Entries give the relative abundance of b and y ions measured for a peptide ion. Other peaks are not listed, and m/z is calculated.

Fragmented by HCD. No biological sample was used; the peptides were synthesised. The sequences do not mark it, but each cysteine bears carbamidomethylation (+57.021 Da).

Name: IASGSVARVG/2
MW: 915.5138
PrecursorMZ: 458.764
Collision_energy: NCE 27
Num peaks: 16
175.1077 13 y(2)
185.1284 485 b(2)
272.1605 69 b(3)
294.6768 9 y(6) 2+
329.1819 18 b(4)
331.2088 25 y(3)
366.7036 670 y(8) 2+
371.7140 9 b(8) 2+
402.2459 137 y(4)
416.2140 13 b(5)
421.2481 7 b(9) 2+
501.3144 124 y(5)
588.3464 139 y(6)
645.3679 233 y(7)
732.3999 999 y(8)
803.4370 400 y(9)

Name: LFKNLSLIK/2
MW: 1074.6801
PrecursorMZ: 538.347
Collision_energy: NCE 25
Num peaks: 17
147.1128 317 y(1)
260.1969 129 y(2)
261.1598 299 b(2)
373.2809 29 y(3)
389.2547 49 b(3)
408.2711 899 y(7) 2+
460.3130 108 y(4)
465.2946 13 b(8) 2+
481.8053 876 y(8) 2+
503.2976 70 b(4)
573.3970 89 y(5)
616.3817 57 b(5)
687.4399 651 y(6)
703.4138 43 b(6)
815.5349 999 y(7)
929.5818 219 b(8)
962.6033 157 y(8)

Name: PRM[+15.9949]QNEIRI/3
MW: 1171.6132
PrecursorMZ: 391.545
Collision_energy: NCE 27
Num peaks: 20
127.5842 15 b(2) 2+
132.1019 57 y(1)
201.1019 51 b(3) 2+
201.1472 13 y(3) 2+
254.1611 368 b(2)
265.1312 191 b(4) 2+
288.2030 714 y(2)
322.1527 182 b(5) 2+
386.6740 106 b(6) 2+
401.1966 143 b(3)
401.2871 999 y(3)
443.2160 16 b(7) 2+
460.2369 12 y(7) 2+
521.2665 79 b(8) 2+
529.2551 215 b(4)
530.3297 724 y(4)
538.2875 336 y(8) 2+
643.2980 109 b(5)
644.3726 330 y(5)
772.4312 24 y(6)

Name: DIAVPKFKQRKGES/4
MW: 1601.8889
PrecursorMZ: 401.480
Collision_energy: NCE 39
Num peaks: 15
106.0499 632 y(1)
229.1183 176 b(2)
402.2314 461 y(10) 3+
416.7354 189 y(7) 2+
420.2089 65 y(4)
435.2542 59 y(11) 3+
490.2696 579 y(8) 2+
514.3004 43 b(9) 2+
554.3171 747 y(9) 2+
576.3100 195 y(5)
602.8435 999 y(10) 2+
704.3686 351 y(6)
832.4636 410 y(7)
979.5320 786 y(8)
1107.6270 74 y(9)